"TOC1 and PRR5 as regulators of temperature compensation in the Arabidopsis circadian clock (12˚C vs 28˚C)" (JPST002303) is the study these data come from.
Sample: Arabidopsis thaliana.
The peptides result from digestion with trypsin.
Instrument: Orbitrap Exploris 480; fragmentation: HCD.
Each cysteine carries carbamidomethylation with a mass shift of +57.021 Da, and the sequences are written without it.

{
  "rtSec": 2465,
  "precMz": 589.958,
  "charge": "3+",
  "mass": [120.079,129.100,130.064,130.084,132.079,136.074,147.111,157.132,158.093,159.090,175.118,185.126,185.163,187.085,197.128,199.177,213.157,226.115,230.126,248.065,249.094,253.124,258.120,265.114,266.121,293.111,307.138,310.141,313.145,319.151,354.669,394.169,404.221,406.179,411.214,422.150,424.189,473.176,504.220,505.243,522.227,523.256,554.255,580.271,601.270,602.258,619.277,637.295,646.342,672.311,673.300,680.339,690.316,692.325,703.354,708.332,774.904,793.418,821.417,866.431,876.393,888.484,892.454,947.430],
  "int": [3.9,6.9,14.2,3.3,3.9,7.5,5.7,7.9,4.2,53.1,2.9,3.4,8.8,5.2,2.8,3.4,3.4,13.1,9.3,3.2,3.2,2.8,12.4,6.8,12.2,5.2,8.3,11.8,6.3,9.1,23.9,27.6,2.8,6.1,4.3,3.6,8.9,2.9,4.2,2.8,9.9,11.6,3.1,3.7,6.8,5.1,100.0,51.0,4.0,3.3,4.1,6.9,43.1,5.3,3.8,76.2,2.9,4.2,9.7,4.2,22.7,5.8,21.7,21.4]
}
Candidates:
1. HQASVNAIAWAPQSCK - firm
Chemical formula: C76H118N24O23S
Monoisotopic mass: 1766.8522 Da
Bonds covered: 13 of 15
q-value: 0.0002
Peak annotations:
129.10	y1-H2O+
130.08	y1-NH3+
147.11	y1+
157.13	int. AI-CO
159.09	imm(W)
185.13	int. AI
226.12	int. PQ
230.13	int. AW-CO
248.07	int. SC
249.09	b2-NH3+
253.12	b5-H2O++
258.12	int. AW
266.12	b2+
307.14	y2+
310.14	y5++
313.15	int. PQS
319.15	b6++
354.67	b7++
394.17	y3+
406.18	b4-H2O+
411.21	b8++
424.19	b4+
473.18	int. PQSC
504.22	y4-H2O+
505.24	b5-H2O+
522.23	y4+
523.26	b5+
601.27	y5-H2O+
602.26	y5-NH3+
619.28	y5+
637.30	b6+
672.31	y6-H2O+
680.34	a7+
690.32	y6+
708.33	b7+
793.42	a8+
821.42	b8+
876.39	y7+
892.45	b9+
947.43	y8+